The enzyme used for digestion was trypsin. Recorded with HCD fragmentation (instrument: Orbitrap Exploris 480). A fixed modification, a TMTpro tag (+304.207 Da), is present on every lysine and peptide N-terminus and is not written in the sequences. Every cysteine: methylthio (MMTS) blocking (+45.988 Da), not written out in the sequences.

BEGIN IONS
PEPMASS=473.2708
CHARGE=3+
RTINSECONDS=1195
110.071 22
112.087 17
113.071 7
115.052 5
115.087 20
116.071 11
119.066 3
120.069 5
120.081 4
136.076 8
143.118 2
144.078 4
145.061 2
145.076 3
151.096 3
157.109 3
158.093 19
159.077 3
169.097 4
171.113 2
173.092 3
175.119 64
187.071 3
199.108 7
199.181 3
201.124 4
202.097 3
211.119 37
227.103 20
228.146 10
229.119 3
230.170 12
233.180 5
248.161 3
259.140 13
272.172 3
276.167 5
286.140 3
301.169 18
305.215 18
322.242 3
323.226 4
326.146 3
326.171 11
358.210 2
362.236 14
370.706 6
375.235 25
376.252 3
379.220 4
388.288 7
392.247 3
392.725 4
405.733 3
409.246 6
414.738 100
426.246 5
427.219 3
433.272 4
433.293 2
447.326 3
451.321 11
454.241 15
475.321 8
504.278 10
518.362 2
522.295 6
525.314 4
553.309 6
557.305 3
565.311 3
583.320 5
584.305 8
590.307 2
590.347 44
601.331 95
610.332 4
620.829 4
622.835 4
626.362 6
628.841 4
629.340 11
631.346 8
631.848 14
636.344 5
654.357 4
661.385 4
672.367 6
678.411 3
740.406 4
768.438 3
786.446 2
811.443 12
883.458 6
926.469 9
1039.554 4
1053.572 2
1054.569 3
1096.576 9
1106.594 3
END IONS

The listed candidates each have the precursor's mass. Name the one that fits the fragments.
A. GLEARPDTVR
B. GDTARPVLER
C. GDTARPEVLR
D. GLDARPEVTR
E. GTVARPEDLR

Candidate D. For the b and y ions, the match counts are 5 for A, 2 for B, 2 for C, 14 for D and 2 for E.

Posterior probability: 99%
Explained peaks: 112.087 is imm R-NH3; 157.109 is y1-H2O; 158.093 is y1-NH3; 159.077 is internal DA-CO; 175.119 is y1; 187.071 is internal DA; 199.108 is internal PE-CO; 201.124 is internal VT; 227.103 is internal PE; 228.146 is internal AR; 229.119 is internal LD; 259.140 is y2-NH3; 276.167 is y2; 301.169 is y5 2+; 305.215 is tag ion; 326.171 is internal PEV; 358.210 is y3-NH3; 362.236 is b1; 370.706 is y6-NH3 2+; 375.235 is y3; 379.220 is y6 2+; 405.733 is y7-H2O 2+; 409.246 is b5 2+; 414.738 is y7 2+; 427.219 is internal PEVT; 447.326 is a2; 454.241 is internal ARPE; 475.321 is b2; 504.278 is y4; 522.295 is b7 2+; 583.320 is y5-H2O; 584.305 is y5-NH3; 590.347 is b3; 601.331 is y5; 661.385 is b4; 740.406 is y6-NH3; 811.443 is y7-NH3; 926.469 is y8-NH3; 1039.554 is y9-NH3